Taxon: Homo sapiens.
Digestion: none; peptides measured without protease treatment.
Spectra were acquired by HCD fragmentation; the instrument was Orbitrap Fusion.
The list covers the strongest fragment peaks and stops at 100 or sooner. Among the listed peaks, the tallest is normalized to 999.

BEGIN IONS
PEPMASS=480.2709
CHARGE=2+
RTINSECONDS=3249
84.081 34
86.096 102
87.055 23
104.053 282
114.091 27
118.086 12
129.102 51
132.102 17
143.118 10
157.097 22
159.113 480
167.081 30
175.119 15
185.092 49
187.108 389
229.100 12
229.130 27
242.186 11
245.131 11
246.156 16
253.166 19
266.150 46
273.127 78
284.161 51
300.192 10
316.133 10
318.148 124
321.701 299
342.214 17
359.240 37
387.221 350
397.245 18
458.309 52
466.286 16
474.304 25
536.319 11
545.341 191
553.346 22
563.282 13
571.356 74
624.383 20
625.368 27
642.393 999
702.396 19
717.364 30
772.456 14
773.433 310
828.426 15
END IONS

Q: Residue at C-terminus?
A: Alanine (A).

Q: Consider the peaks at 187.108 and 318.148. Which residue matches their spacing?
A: The residue mass of methionine (M) is 131.040, which matches the gap of 131.040.

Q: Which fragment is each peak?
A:
86.10: Imm-L/I
104.05: Imm-M
157.10: int. PS-CO
159.11: a2
167.08: int. PS-H2O
185.09: int. PS
187.11: b2
229.10: int. MP
229.13: y2-NH3
246.16: y2
266.15: int. PSV-H2O
284.16: int. PSV
300.19: int. SVI
316.13: int. MPS
318.15: b3
321.70: y6++
342.21: y3-NH3
359.24: y3
387.22: y7++
397.25: int. PSVI
458.31: y4
545.34: y5
553.35: int. PSVIR
624.38: y6-H2O
625.37: y6-NH3
642.39: y6
773.43: y7

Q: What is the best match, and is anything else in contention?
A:
1. SVMPSVIRA (99%)

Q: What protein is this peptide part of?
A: Condensin-2 complex subunit D3 (NCAPD3, P42695), residues 913 to 921.

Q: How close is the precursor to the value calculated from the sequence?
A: That is an error of +0.3 ppm, since the calculated m/z is 480.2708.